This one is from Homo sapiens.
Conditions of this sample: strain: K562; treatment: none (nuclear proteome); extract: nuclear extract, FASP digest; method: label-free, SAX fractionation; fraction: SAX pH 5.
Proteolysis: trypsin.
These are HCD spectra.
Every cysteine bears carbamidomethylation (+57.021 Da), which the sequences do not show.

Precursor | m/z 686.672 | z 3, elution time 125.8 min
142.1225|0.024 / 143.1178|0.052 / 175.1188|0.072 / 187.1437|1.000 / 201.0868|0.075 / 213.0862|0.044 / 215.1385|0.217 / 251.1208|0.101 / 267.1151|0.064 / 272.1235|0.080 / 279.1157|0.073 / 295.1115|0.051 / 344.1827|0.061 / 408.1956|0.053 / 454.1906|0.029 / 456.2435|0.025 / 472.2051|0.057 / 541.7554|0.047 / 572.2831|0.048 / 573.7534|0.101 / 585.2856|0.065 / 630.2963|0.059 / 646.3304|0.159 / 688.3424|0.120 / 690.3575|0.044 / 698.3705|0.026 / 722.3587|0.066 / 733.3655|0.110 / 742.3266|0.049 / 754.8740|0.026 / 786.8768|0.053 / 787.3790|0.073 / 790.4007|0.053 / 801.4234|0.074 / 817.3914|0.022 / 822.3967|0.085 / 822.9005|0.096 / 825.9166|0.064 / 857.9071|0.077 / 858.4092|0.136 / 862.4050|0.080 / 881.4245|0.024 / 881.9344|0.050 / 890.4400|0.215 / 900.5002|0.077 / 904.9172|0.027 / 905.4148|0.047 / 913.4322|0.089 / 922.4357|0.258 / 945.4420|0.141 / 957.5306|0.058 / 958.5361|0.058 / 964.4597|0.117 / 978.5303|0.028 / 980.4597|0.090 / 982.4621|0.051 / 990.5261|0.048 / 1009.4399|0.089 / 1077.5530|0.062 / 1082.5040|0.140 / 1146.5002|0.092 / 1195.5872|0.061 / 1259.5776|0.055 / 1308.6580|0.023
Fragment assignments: y1 (175.12); a2 (187.14); EA internal (201.09); b2 (215.14); EAA internal (272.12); b3 (344.18); y9-CH4SO(2+) (541.76); y9(2+) (573.75); y10(2+) (630.30); y5 (646.33); y12-CH4SO(2+) (690.36); y12(2+) (722.36); y6 (733.37); y13-CH4SO(2+) (754.87); y13(2+) (786.88); y13(2+)+i (787.38); y14-CH4SO(2+) (790.40); y14(2+) (822.40); y14(2+)+i (822.90); y15-CH4SO(2+) (825.92); y15(2+) (857.91); y15(2+)+i (858.41); y7 (862.41); y16-CH4SO(2+) (890.44); y16-H2O(2+) (913.43); y16(2+) (922.44); y8-CH4SO (945.44); y8 (1009.44); y9-CH4SO (1082.50); y9 (1146.50); y10-CH4SO (1195.59); y10 (1259.58)
Peptide call: TIEAAEALLHM(ox)ESPTCLR
Chance of being right: 0.99
Could also be: n/a
Calculated monoisotopic mass: 2056.9922 Da | Share of listed intensity explained: 70% | Measured neutral mass: 2056.994 Da